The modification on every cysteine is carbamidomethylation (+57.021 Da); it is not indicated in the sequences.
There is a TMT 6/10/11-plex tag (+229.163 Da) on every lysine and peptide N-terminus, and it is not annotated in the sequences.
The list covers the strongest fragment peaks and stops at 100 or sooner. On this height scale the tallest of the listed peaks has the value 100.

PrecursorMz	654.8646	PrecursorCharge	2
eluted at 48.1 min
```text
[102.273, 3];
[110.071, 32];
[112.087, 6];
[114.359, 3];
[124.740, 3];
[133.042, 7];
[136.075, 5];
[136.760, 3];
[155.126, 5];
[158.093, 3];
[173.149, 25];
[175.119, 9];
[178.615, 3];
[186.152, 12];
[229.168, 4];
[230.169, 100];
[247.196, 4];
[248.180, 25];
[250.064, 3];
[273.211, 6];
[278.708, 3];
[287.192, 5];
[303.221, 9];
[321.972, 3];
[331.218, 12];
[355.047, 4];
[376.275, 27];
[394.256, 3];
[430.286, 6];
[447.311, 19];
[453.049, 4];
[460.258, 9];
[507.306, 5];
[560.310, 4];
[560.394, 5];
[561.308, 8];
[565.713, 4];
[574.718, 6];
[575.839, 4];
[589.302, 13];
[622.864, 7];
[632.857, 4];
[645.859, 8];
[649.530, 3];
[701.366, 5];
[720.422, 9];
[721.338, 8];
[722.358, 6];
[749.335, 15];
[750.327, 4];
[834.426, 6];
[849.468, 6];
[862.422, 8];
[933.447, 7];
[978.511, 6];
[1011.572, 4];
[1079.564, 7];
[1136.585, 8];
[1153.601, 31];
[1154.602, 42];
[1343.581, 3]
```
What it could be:
* TEECIAK [99%]
PTMs: only the fixed ones; Formula: C50[13C]8H99N11[15N]2O18S; Monoisotopic mass: 1307.7161 Da; Bond coverage: 6 of 6; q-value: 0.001; Protein: Serotransferrin (TF, Q29443); Organism: Bos taurus; Measured neutral mass: 1307.715 Da; Cleavage: one end was not made by the enzyme
Peak annotations: 230.169 is cleaved tag, 376.275 is y1, 447.311 is y2, 749.335 is b4, 589.302 is b3, 331.218 is b1, 460.258 is b2, 303.221 is a1, 720.422 is y4, 721.338 is a4, 645.859 is p-H2O(2+), 862.422 is b5, 561.308 is a3, 933.447 is b6, 133.042 is imm C(cam), 849.468 is y5, 430.286 is y2-NH3, 834.426 is a5, 978.511 is y6, 560.394 is y3

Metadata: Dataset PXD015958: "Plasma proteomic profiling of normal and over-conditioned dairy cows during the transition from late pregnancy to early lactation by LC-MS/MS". The analysed material came from Bos taurus. Sample conditions: strain: Holstein; material: blood plasma. The proteins had been digested by trypsin. Note that the instrument was Q Exactive Plus.